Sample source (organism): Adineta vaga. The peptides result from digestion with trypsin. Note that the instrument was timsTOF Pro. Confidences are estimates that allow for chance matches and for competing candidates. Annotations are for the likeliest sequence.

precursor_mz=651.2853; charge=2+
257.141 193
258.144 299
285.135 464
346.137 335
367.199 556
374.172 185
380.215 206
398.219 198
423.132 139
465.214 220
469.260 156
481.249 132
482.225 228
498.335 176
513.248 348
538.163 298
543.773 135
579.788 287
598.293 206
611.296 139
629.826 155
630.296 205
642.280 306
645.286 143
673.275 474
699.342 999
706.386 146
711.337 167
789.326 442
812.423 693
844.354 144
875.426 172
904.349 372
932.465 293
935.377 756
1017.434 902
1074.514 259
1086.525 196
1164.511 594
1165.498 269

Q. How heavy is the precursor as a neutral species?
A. (m/z − 1.00728) × 2 = 1300.556 Da.

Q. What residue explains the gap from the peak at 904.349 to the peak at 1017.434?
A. It works out to 113.085, which fits leucine or isoleucine (L/I) (residue mass 113.084).

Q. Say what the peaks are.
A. a2 (257.14), b2 (285.14), y3 (367.20), b3-H2O (380.22), b3 (398.22), int DC(cam)F (423.13), y4 (482.23), b4 (513.25), int DC(cam)FD (538.16), prec-H2O 2+ (642.28), a5 (645.29), b5 (673.28), y6 (789.33), y7 (904.35), b7 (935.38), y8 (1017.43), y9 (1164.51)

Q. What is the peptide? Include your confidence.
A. HFLDC(cam)FDYGK (prob. 99%)